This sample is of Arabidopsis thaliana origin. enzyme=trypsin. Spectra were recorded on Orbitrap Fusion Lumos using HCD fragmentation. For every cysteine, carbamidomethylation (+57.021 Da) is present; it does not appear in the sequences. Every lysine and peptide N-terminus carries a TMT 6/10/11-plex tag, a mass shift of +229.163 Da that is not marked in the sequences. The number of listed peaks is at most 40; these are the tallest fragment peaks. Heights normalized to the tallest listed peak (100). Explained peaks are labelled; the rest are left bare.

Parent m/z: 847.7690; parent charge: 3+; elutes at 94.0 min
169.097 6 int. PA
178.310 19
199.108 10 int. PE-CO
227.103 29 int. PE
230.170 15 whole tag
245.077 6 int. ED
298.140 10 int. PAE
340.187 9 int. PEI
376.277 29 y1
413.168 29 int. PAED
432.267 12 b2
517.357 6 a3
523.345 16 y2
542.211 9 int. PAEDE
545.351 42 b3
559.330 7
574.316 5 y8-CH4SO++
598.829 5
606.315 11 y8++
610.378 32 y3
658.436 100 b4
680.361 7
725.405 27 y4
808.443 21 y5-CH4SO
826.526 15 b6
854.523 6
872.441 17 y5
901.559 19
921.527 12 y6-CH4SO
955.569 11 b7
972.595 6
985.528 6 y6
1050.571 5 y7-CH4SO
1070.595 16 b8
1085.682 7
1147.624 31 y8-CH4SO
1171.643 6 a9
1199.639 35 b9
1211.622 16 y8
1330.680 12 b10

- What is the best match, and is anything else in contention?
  {"TTILPAEDEMPEIM[+15.9949]DSFK": "high"}

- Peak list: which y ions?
  y1, y2, y3, y4, y5, y6 and y8.